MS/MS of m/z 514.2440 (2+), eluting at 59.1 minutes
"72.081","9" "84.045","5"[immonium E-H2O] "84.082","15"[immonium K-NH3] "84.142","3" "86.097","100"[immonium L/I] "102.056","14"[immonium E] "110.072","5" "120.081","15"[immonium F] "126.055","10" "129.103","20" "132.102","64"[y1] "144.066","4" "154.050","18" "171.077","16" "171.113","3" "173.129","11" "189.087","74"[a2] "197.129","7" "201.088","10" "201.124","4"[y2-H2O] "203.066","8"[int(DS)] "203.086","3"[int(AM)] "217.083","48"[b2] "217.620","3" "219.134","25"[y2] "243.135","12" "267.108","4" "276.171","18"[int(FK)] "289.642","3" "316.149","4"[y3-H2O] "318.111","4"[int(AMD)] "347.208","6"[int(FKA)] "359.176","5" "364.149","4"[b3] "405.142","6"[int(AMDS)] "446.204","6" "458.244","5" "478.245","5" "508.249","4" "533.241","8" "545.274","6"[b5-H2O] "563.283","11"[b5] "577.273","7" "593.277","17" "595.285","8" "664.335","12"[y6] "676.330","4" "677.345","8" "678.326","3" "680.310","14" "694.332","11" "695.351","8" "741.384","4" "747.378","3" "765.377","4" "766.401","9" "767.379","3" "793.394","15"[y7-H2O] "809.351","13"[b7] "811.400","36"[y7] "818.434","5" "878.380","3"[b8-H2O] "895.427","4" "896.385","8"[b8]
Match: SEFKAMDSI (prob. 0.99)
Modified residues: none | Calculated monoisotopic mass: 1026.4692 Da | Bonds covered: 5 of 8 | From protein: Catenin alpha-1 (CTNNA1, P35221) | Precursor neutral mass: 1026.473 Da | Stretches of unproven order: S1-E2, K4-A5, M6-D7

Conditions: The specimen is from Homo sapiens. Recorded for this sample: extract: MHC class I immunoprecipitated peptides. Measurement was carried out with no protease digestion. Spectra from orbitrap.